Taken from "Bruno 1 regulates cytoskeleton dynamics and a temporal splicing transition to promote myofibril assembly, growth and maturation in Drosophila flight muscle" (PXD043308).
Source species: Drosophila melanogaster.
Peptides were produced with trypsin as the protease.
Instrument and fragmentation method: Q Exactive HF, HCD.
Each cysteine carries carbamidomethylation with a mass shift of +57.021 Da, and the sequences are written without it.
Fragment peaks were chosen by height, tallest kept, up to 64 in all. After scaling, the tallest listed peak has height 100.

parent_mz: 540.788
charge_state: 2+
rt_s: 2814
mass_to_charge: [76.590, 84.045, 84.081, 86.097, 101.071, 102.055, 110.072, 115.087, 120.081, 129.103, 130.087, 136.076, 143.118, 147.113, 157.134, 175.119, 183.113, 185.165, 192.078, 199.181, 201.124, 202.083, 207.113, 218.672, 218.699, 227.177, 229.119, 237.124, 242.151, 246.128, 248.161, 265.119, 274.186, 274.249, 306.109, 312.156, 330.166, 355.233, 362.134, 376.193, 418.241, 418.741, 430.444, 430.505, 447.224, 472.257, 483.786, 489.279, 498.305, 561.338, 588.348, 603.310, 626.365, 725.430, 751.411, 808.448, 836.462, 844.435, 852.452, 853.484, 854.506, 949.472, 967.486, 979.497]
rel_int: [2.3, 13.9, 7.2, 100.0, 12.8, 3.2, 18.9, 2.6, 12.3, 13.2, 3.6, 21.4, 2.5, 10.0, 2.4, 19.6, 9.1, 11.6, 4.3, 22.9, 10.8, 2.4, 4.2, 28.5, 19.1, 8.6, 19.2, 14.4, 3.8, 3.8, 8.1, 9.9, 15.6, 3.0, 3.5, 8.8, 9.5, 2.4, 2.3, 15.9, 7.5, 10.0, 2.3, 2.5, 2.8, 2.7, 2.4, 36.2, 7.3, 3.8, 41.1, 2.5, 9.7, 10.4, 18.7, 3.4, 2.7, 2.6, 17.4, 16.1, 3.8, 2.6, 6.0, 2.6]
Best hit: LDTYVLSNR (near certain)
Elemental formula: C47H77N13O16
Monoisotopic mass: 1079.5611 Da
Explained intensity: 51%
Bond coverage: 7 of 8
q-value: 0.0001
Source protein: LD23292p (Mcr, Q9VLT3)
Residues: 1627-1635
Species: Drosophila melanogaster
Measured neutral mass: 1079.561 Da
Residues whose order the peaks leave open: S7-N8
Fragment annotation: immonium L/I = 86.10; immonium Y = 136.08; y1+ = 175.12; a2+ = 201.12; int SN = 202.08; b2+ = 229.12; int TY-CO = 237.12; int TY = 265.12; b3-H2O+ = 312.16; b3+ = 330.17; y3+ = 376.19; y4-NH3+ = 472.26; y4+ = 489.28; y5+ = 588.35; y6+ = 751.41; y7+ = 852.45; y8-H2O+ = 949.47; y8+ = 967.49